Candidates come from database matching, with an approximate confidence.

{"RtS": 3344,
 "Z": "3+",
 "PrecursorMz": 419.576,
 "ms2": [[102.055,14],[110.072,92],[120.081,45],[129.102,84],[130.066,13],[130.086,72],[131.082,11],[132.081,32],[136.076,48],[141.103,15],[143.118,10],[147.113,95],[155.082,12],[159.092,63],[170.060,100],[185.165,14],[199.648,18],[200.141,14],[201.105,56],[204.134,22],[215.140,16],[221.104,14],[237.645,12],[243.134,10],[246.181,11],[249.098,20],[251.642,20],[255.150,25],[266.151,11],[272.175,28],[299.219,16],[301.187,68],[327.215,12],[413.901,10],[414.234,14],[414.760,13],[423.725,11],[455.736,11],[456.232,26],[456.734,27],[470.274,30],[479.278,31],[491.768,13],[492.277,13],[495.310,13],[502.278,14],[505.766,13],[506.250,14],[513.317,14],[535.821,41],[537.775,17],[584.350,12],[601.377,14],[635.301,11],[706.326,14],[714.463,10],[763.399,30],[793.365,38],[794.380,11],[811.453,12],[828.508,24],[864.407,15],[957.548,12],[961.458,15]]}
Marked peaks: 147.113 y1 +K | 246.181 y2 +V | 601.377 y5 +QRA | 714.463 y6 +L | 828.508 y7 +N | 414.760 y7(2+) | 957.548 y8 +E | 479.278 y8(2+) | 535.821 y9(2+) +I | 129.102 y1-H2O | 130.086 y1-NH3 | 584.350 y5-NH3 | 470.274 y8-H2O(2+) | 272.175 a2 | 413.901 parent-NH3(3+) | 327.215 internal RAV | 102.055 E immonium | 159.092 W immonium | 414.234 parent-NH3(3+)+i
Top hit: WIENLQRAVK, 0.99
Calculated mass: 1255.7037 Da
Explained intensity: 36%
Backbone bonds with an ion: 7 of 9
Protein's organism: Mus musculus

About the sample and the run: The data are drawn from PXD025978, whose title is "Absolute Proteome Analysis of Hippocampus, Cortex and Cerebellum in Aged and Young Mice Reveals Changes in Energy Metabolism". Derived from Mus musculus. The sample: strain: C57BL/10J; extract: SDS lysate, MED FASP LysC and trypsin digest. Peptides were generated by digestion with trypsin. MS2 spectra: HCD, acquired on Q Exactive HF.